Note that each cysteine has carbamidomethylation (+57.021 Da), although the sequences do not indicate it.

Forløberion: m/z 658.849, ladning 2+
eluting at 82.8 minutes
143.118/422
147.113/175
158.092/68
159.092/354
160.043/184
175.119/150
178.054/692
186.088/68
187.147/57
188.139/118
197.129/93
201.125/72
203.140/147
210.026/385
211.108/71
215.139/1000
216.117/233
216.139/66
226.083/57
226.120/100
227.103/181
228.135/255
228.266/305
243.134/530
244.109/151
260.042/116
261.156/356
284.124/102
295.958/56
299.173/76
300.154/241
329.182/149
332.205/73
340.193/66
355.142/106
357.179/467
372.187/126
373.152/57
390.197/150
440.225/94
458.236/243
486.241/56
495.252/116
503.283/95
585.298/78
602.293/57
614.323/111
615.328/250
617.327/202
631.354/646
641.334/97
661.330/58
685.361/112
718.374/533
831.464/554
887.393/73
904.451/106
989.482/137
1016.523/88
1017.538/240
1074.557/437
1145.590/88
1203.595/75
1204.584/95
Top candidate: LEGWLTNIENK, 0.99
Modified residues: none | Formula: C59H93N15O19 | Monoisotopic mass: 1315.6772 Da | Explained intensity: 50% | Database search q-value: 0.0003
Fragment assignments:
- 147.113: y(1)
- 159.092: imm. W
- 215.139: a(2)
- 228.135: int(NI)
- 243.134: b(2)
- 244.109: int(GW)
- 261.156: y(2)
- 300.154: b(3)
- 329.182: int(LTN)
- 355.142: int(EGW-18)
- 357.179: int(NIE)
- 372.187: y(3)-18
- 373.152: int(EGW)
- 390.197: y(3)
- 486.241: b(4)
- 503.283: y(4)
- 617.327: y(5)
- 718.374: y(6)
- 831.464: y(7)
- 1017.538: y(8)
- 1074.557: y(9)
- 1203.595: y(10)

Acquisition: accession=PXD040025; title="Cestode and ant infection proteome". Taxonomy: Temnothorax nylanderi. The protein sample was treated with trypsin for digestion. Spectra were recorded on Q Exactive HF using HCD fragmentation.